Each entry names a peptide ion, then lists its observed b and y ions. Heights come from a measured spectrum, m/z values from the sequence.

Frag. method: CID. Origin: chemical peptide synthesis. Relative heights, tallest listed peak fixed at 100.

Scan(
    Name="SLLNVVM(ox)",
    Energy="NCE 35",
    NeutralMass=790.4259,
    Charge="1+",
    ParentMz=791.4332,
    masses=np.array([265.12,314.21,364.19,428.25,478.23,527.32,591.32,626.39]),
    heights=np.array([13.0,2.0,8.0,8.0,24.0,100.0,44.0,87.0]),
    annotation=["y2","b3","y3","b4","y4","b5","y5","b6"]
)

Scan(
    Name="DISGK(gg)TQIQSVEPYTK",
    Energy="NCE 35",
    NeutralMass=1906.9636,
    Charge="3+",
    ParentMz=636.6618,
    masses=np.array([229.12,316.15,476.24,479.25,508.28,532.78,543.28,586.80,596.81,615.31,647.34,700.85,716.36,736.39,768.41,796.92,823.42,830.91,840.43,844.42,881.44,951.48,957.50]),
    heights=np.array([4.0,2.0,4.0,3.0,8.0,4.0,8.0,4.0,2.0,4.0,2.0,2.0,1.0,5.0,3.0,13.0,14.0,6.0,100.0,3.0,2.0,4.0,3.0]),
    annotation=["b2","b3","y8^2","b8^2","y4","y9^2","b9^2","b10^2","y10^2","b5","y11^2","b12^2","b6","y6","y12^2","y13^2","y7","b14^2","y14^2","b7","b15^2","y8","b8"]
)

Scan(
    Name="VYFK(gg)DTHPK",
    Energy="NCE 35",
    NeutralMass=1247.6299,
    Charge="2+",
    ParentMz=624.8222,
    masses=np.array([244.17,263.14,381.22,410.21,420.22,482.27,493.76,503.24,551.77,575.29,597.30,652.35,767.37,839.44,868.42,986.51,1005.48,1102.53,1149.57]),
    heights=np.array([25.0,12.0,6.0,4.0,3.0,22.0,100.0,2.0,2.0,41.0,32.0,8.0,13.0,25.0,5.0,39.0,46.0,2.0,1.0]),
    annotation=["y2","b2","y3","b3","y6^2","y4","y7^2","b7^2","b8^2","y8^2","y5","b4","b5","y6","b6","y7","b7","b8","y8"]
)

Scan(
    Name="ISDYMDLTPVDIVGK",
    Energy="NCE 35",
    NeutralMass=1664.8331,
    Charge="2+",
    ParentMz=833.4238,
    masses=np.array([303.20,316.15,364.22,414.74,416.29,471.29,479.21,531.31,594.32,610.25,630.38,675.85,725.28,727.43,733.37,776.88,838.37,939.41,941.57,1036.47,1056.59,1135.53,1187.63,1250.56,1350.70,1363.65,1462.71,1465.72,1519.73]),
    heights=np.array([4.0,6.0,1.0,1.0,7.0,2.0,9.0,15.0,4.0,17.0,11.0,3.0,23.0,100.0,4.0,13.0,2.0,22.0,20.0,5.0,45.0,4.0,28.0,4.0,9.0,7.0,18.0,2.0,8.0]),
    annotation=["y3","b3","y7^2","y8^2","y4","y9^2","b4","y5","y11^2","b5","y6","y12^2","b6","y7","y13^2","y14^2","b7","b8","y9","b9","y10","b10","y11","b11","y12","b12","b13","y13","b14"]
)

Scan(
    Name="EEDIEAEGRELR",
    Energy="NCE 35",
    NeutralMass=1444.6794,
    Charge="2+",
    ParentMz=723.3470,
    masses=np.array([288.20,374.12,415.73,417.25,480.25,487.20,536.79,573.35,594.30,616.25,630.37,658.83,687.28,816.33,830.45,959.49,1029.45,1158.49,1271.57]),
    heights=np.array([45.8,3.4,16.9,6.8,3.4,3.4,100.0,1.7,32.2,3.4,20.3,40.7,10.2,1.7,5.1,1.7,5.1,40.7,11.9]),
    annotation=["y2","b3","y7^2","y3","y8^2","b4","y9^2","y4","y10^2","b5","y5","y11^2","b6","b7","y7","y8","b9","b10","b11"]
)

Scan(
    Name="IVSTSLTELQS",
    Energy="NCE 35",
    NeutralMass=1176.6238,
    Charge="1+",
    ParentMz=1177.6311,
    masses=np.array([488.27,577.28,601.36,690.37,702.40,777.40,831.45,878.45,944.53,965.48,1072.59]),
    heights=np.array([1.0,5.0,8.0,6.0,5.0,14.0,42.0,4.0,77.0,11.0,100.0]),
    annotation=["b5","y5","b6","y6","b7","y7","b8","y8","b9","y9","b10"]
)

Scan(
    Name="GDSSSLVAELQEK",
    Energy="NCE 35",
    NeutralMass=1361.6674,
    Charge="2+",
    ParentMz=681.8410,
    masses=np.array([260.09,276.16,347.12,404.21,408.73,434.15,517.30,547.24,552.30,646.34,653.33,717.38,816.45,846.38,929.53,959.47,1016.56,1087.53,1103.59,1216.57]),
    heights=np.array([5.0,5.0,5.0,13.0,1.0,4.0,26.0,20.0,2.0,70.0,96.0,100.0,59.0,15.0,15.0,14.0,8.0,5.0,3.0,9.0]),
    annotation=["b3","y2","b4","y3","y7^2","b5","y4","b6","y10^2","y5","y12^2","y6","y7","b9","y8","b10","y9","b11","y10","b12"]
)

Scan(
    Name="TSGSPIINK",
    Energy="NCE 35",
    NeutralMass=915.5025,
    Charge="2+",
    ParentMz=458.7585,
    masses=np.array([147.11,189.09,244.17,246.11,261.16,292.69,333.14,336.21,364.72,374.24,408.23,430.19,487.32,543.28,584.38,656.36,671.41,728.43,770.40,815.46]),
    heights=np.array([8.0,37.0,4.0,3.0,16.0,7.0,27.0,2.0,4.0,10.0,6.0,5.0,2.0,6.0,68.0,16.0,9.0,100.0,17.0,6.0]),
    annotation=["y1","b2","y4^2","b3","y2","y5^2","b4","y6^2","y7^2","y3","y8^2","b5","y4","b6","y5","b7","y6","y7","b8","y8"]
)

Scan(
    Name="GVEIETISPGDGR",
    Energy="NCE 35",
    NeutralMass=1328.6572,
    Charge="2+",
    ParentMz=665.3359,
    masses=np.array([232.14,286.14,347.17,399.22,404.19,501.24,522.77,528.27,587.29,588.27,629.31,636.83,701.36,742.40,802.41,829.43,931.45,983.50,1044.53,1098.53]),
    heights=np.array([2.0,3.0,2.0,4.0,1.0,71.0,1.0,7.0,4.0,100.0,9.0,2.0,12.0,46.0,17.0,36.0,12.0,2.0,4.0,2.0]),
    annotation=["y2","b3","y3","b4","y4","y5","y10^2","b5","y11^2","y6","b6","y12^2","y7","b7","y8","b8","y9","b10","y10","b11"]
)

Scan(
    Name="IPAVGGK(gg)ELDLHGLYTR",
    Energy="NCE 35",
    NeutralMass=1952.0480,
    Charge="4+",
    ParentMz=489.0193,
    masses=np.array([211.14,369.22,373.70,381.25,430.24,433.74,439.23,448.91,467.92,505.62,524.94,544.30,547.80,557.97,581.64,608.82,609.34,614.00,786.91]),
    heights=np.array([1.0,2.0,2.0,2.0,23.0,1.0,1.0,1.0,1.0,2.0,5.0,7.0,6.0,3.0,20.0,9.0,10.0,100.0,3.0]),
    annotation=["b2","b7^2","y6^2","b4","y7^2","b8^2","y3","b12^3","b13^3","b14^3","y13^3","y9^2","b10^2","y14^3","y15^3","y10^2","y5","y16^3","y13^2"]
)

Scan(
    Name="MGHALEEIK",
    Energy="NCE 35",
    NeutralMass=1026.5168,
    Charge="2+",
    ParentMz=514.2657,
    masses=np.array([147.11,260.20,326.13,389.24,397.17,420.23,448.75,510.25,631.37,639.29,702.40,768.33,839.46,881.42,896.48]),
    heights=np.array([1.0,29.0,12.0,4.0,10.0,100.0,14.0,1.0,18.0,6.0,29.0,33.0,2.0,10.0,7.0]),
    annotation=["y1","y2","b3","y3","b4","y7^2","y8^2","b5","y5","b6","y6","b7","y7","b8","y8"]
)